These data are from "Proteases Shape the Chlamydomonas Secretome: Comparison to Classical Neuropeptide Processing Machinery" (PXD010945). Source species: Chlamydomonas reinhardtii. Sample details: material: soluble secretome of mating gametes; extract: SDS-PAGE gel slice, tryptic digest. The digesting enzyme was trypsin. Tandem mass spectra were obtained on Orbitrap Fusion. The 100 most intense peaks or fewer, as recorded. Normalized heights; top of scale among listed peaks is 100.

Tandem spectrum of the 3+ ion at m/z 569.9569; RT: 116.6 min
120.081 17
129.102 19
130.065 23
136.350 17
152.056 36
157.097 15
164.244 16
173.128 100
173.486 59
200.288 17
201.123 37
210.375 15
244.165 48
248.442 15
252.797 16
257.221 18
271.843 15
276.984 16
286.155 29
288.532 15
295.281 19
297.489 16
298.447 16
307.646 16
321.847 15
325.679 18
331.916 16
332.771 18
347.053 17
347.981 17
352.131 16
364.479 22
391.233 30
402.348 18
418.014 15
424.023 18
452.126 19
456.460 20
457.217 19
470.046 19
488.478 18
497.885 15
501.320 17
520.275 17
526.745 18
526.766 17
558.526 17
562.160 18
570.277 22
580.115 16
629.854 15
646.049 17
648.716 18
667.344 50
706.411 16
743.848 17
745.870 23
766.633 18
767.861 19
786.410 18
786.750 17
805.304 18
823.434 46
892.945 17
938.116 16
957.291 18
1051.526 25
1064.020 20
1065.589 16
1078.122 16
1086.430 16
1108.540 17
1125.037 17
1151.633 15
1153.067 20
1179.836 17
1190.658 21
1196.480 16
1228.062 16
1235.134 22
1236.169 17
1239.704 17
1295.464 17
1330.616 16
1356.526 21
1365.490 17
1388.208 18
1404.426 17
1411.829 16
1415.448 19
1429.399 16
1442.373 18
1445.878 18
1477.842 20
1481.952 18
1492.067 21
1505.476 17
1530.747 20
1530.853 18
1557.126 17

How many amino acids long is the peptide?
The peptide has 15 residues.

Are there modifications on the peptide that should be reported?
None to report.

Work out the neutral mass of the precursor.
It is 1706.849 Da, since (m/z − 1.00728) × 3 gives that value.

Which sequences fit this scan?
TVVWNGPMGVFEFPK, near certain, 99%

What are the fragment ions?
Imm-F 120.081, y1-H2O+ 129.102, a2+ 173.128, b2+ 201.123, y2+ 244.165, y3+ 391.233, int(VWNG) 457.217, y4+ 520.275, y5+ 667.344, y7+ 823.434, y9+ 1051.526, y10+ 1108.540

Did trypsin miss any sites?
No, none.

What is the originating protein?
Phosphoglycerate kinase (CHLRE_11g467770v5, A8JC04), residues 378 to 392.

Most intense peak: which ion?
m/z 173.128 represents a2+, namely the first 2 residues (TV), charge 1+, minus CO.